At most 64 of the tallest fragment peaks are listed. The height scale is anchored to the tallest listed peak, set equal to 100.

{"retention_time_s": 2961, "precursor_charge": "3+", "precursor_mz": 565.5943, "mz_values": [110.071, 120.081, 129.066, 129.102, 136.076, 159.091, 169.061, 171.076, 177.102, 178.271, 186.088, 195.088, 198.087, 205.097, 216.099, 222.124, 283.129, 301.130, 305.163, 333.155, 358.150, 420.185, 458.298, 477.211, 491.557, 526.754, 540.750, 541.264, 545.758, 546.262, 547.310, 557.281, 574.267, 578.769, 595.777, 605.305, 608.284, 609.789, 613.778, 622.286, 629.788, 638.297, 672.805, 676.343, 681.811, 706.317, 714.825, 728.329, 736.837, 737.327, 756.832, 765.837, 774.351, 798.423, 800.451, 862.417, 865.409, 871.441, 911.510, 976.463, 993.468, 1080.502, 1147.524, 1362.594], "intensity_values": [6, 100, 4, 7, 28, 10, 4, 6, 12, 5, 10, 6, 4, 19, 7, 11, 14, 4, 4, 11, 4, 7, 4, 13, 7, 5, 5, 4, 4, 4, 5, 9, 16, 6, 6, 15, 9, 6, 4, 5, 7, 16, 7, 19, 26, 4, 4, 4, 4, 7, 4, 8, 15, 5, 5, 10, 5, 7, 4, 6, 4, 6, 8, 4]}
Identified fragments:
y2 283.129
y5 605.305
y6 676.343
y7 862.417
y8 976.463
y9++ 545.758
y10 1147.524
y10++ 574.267
y13++ 681.811
y15++ 774.351
b2 205.097
b3 333.155
b4 420.185
b5 477.211
b12++ 609.789
b13++ 638.297
y13-H2O++ 672.805
y14-H2O++ 736.837
y14-NH3++ 737.327
y15-NH3++ 765.837
b13-NH3++ 629.788
a2 177.102
a3 305.163
int GA 129.066
int GQ 186.088
int GH 195.088
int QS-H2O 198.087
int QS 216.099
int NW 301.130
int GHY 358.150
immonium H 110.071
immonium F 120.081
immonium Y 136.076
immonium W 159.091
y9++ isotope 546.262
Call: FGQSGAGNNWAKGHYT (99%)
Modifications: none
Bond coverage: 14 of 15
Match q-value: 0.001
Precursor neutral mass: 1693.761 Da
Residues whose order the peaks leave open: Y15-T16

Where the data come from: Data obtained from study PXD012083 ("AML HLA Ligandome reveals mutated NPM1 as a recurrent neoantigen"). Organism of origin: Homo sapiens. The peptides were analyzed without enzymatic digestion. For these spectra the fragmentation method was HCD.